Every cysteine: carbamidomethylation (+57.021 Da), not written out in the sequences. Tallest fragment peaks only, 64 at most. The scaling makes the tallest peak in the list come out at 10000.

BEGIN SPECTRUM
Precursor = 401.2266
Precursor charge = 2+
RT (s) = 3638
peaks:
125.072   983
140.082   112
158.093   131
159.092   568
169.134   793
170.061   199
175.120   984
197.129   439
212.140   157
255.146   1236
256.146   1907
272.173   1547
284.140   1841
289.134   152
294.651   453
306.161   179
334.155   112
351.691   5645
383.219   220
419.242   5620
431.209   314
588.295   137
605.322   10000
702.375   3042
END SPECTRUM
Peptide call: VPWFPR (0.99)
Elemental formula: C41H56N10O7; Precursor error: +6.6 ppm; Share of listed intensity explained: 95%; Order taken from the database: none
Fragment annotation: 158.093 is y1-NH3 | 159.092 is W immonium | 169.134 is a2 | 175.120 is y1 | 197.129 is b2 | 255.146 is y2-NH3 | 256.146 is int PW-CO | 272.173 is y2 | 284.140 is int PW | 294.651 is y4-NH3^2 | 306.161 is int WF-CO | 334.155 is int WF | 351.691 is y5^2 | 419.242 is y3 | 431.209 is int PWF | 588.295 is y4-NH3 | 605.322 is y4 | 702.375 is y5

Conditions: Species: Homo sapiens. Ion dissociation was performed by HCD.